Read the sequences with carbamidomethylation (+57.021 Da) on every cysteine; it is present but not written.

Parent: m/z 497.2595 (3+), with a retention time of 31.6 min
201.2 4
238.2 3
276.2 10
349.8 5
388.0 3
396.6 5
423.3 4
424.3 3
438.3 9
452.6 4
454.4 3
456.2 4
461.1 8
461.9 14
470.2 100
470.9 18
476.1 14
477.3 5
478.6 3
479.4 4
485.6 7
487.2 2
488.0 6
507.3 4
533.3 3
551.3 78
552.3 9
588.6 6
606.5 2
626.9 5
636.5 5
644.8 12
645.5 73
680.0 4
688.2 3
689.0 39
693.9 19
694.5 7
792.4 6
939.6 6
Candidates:
1. LSNR(+6.02)PAFM(+15.99)PSEGR(+6.02) 99%
Mass error: +1.4 ppm; Backbone bonds with an ion: 8 of 12; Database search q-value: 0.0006; Residues whose order the peaks leave open: N3-R4, P5-A6, S10-E11, G12-R13
Fragment matches: 201.2 b2, 238.2 y2, 276.2 y5 2+, 349.8 y6 2+, 396.6 b7 2+, 423.3 y7 2+, 454.4 y4, 461.1 b8-H2O 2+, 470.2 b8 2+, 507.3 y9 2+, 533.3 y5-H2O, 551.3 y5, 552.3 y5 13C, 626.9 b11 2+, 645.5 y11 2+, 689.0 y12 2+, 792.4 b7, 939.6 b8

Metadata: Sample from Mus musculus. Digestion was done with trypsin. Measurements were performed with LTQ Orbitrap as the instrument. MS2 resolution: low (0.5 m/z tolerance).